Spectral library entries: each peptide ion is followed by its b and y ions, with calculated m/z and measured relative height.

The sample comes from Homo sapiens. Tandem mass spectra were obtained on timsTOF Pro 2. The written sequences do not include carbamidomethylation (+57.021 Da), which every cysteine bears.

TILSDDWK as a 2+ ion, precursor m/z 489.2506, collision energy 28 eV
328.223; 7 = b3
333.192; 18 = y2
415.255; 2 = b4
448.219; 4 = y3
563.246; 10 = y4
650.278; 51 = y5
763.362; 100 = y6
876.446; 5 = y7

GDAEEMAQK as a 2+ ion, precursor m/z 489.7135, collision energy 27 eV
244.093; 13 = b3
275.171; 22 = y2
346.208; 24 = y3
373.135; 11 = b4
477.249; 36 = y4
502.178; 6 = b5
606.292; 100 = y5
704.256; 9 = b7
735.334; 66 = y6
806.371; 61 = y7
832.314; 6 = b8
921.398; 15 = y8

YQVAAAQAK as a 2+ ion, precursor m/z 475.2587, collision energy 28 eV
218.150; 15 = y2
292.129; 41 = b2
346.208; 19 = y3
391.198; 8 = b3
417.246; 16 = y4
462.235; 13 = b4
488.283; 15 = y5
533.272; 13 = b5
559.320; 36 = y6
658.388; 100 = y7
732.367; 5 = b7
786.447; 14 = y8
803.405; 20 = b8